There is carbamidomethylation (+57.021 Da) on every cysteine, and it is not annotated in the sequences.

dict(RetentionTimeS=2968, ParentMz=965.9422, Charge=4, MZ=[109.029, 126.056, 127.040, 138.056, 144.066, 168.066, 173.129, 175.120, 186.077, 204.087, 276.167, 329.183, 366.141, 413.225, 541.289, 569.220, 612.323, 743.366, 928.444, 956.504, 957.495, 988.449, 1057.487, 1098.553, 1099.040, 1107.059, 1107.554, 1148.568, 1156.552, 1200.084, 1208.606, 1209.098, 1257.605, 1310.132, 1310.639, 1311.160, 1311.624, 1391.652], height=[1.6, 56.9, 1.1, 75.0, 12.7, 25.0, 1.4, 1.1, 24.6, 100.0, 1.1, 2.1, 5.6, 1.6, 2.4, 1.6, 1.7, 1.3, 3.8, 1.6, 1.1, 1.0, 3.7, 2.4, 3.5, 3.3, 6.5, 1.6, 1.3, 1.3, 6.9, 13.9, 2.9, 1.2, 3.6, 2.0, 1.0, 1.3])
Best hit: SLQLSVDNVTVEGQMAGAHTR plus an N-glycan near 1648 Da; its composition is open
Confidence in the match: probable, 90%
Other possibilities: n/a
Precursor neutral mass: 3859.740 Da
Annotation: 175.120 -> y1 +R, 276.167 -> y2 +T, 413.225 -> y3 +H, 541.289 -> y5 +GA, 612.323 -> y6 +A, 743.366 -> y7 +M, 928.444 -> y9 +GQ, 1057.487 -> y10 +E, 1156.552 -> y11 +V, 1257.605 -> y12 +T, 329.183 -> b3 +SLQ, 956.504 -> b9, 173.129 -> a2, 138.056 -> oxonium HexNAc fragment, 144.066 -> oxonium HexNAc fragment, 168.066 -> oxonium HexNAc-2H2O, 186.077 -> oxonium HexNAc-H2O, 204.087 -> oxonium HexNAc, 366.141 -> oxonium HexHexNAc, 1107.059 -> Y0++, 1208.606 -> Y1++, 1310.132 -> Y2++, 1107.554 -> Y0++ M+1, 1209.098 -> Y1++ M+1, 1310.639 -> Y2++ M+1

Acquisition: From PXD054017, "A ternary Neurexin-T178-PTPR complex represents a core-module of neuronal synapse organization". Species in the dataset: Mus musculus and Rattus norvegicus. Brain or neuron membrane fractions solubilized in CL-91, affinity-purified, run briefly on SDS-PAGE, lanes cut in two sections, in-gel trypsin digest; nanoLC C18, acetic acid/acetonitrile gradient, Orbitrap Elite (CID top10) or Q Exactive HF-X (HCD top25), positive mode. Protein digestion was performed with trypsin. Fragmentation was carried out by HCD.